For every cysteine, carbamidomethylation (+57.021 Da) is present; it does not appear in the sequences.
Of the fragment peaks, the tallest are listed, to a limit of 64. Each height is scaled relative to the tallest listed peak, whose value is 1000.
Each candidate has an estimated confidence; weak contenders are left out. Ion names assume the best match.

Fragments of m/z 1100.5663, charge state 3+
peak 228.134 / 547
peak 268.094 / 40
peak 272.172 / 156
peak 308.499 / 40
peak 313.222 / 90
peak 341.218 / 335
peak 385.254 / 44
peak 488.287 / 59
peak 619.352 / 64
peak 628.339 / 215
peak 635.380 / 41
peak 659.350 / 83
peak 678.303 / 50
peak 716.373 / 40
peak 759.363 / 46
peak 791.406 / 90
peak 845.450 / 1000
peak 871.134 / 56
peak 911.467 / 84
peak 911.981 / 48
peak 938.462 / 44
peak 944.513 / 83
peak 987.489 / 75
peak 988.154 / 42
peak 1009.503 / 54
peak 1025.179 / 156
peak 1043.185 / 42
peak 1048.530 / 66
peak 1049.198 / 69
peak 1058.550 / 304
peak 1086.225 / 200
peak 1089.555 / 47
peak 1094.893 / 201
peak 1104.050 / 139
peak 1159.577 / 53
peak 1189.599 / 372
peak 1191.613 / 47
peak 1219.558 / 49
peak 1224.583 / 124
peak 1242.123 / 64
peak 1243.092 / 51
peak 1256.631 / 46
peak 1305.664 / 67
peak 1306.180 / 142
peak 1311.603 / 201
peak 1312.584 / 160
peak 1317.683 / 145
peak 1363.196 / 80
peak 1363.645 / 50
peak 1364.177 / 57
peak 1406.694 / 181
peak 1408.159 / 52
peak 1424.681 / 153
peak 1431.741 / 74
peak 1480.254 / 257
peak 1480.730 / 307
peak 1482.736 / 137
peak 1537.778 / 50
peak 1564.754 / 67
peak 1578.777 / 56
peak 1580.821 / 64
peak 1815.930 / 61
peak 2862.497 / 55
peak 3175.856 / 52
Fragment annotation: y2 +PR = 272.172, y3 +L = 385.254, y5 +SF = 619.352, y7 +PE = 845.450, y8 +V = 944.513, y9 +N = 1058.550, y10 +M = 1189.599, y11 +K = 1317.683, y11^2+ = 659.350, y12 +N = 1431.741, y12^2+ = 716.373, y19^2+ = 1104.050, y22^2+ +KFQ = 1305.664, y23^2+ +D = 1363.196, y24^2+ +S = 1406.694, y25^2+ +F = 1480.254, y27^3+ +AI = 1048.530, b2 +(+43.01)-LA = 228.134, b3 +I = 341.218, b4 +F = 488.287, y20-NH3^2+ = 1159.577, a3 = 313.222, parent-NH3^3+ = 1094.893
ID: (+43.01)-LAIFSDKFQTGLDLEFNKMNVPESFLPR 85%
PTMs: carbamylation on the N-terminus; Monoisotopic mass: 3298.6696 Da; Mass error: +2.3 ppm; Cleavages seen: 16 of 27; Protein match: Vitellogenin (NEMVEDRAFT_v1g205229, A7S177); Organism: Nematostella vectensis; Residues the ladder does not order: K7-Q9, T10-F16, P22-E23, S24-F25, P27-R28

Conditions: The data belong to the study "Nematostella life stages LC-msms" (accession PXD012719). Sampled organism(s): Nematostella vectensis. The protein sample was treated with trypsin for digestion. Spectra were acquired by HCD fragmentation; the instrument was Q Exactive.